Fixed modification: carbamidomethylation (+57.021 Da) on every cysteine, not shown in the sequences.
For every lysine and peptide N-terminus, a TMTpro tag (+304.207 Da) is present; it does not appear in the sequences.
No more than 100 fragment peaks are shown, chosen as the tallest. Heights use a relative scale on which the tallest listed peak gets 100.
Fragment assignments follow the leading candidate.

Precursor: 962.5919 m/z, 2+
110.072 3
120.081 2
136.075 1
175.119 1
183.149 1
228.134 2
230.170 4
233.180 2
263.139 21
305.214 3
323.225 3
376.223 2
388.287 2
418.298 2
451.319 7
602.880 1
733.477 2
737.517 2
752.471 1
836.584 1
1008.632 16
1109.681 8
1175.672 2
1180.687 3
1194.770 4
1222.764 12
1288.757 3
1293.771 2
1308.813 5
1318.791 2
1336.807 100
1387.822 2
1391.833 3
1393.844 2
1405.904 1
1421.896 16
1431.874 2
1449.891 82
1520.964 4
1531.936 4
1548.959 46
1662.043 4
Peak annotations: y2 263.14, y3 376.22, b1 737.52, b2 836.58, b4 1008.63, b5 1109.68, b6 1222.76, b7 1336.81, b8 1449.89, b9 1548.96, b10 1662.04, b6-H2O++ 602.88, b7-H2O 1318.79, b8-H2O 1431.87, b9-NH3 1531.94, a6 1194.77, a7 1308.81, a8 1421.90, a9 1520.96, internal-IN 228.13, immonium F 120.08, whole tag 305.21
Assignment: KVGDTINIVIPF 0.99
PTMs: only the fixed ones; Matched intensity: 88%; Protein match: Myosin-binding protein C, cardiac-type (LOC103059827, A0A9F2QZM3); Protein positions: 298-309; Organism: Python bivittatus; Precursor neutral mass: 1923.169 Da; Peptide ends: one end was not made by the enzyme; Residues whose order the peaks leave open: G3-D4, P11-F12

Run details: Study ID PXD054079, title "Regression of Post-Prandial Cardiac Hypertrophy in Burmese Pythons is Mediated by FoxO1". Sample: Python bivittatus. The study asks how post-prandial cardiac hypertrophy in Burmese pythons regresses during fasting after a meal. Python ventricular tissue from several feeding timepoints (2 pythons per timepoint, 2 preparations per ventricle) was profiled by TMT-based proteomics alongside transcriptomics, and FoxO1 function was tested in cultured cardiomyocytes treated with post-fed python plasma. Experimental condition: material: heart ventricle tissue; mixed: pooled feeding timepoints (TMT multiplex). Digestion of the proteins employed trypsin. Instrument for these spectra: Q Exactive HF-X. The peak lists were processed by MaxQuant, which moves fragments of known charge to their 1+ m/z.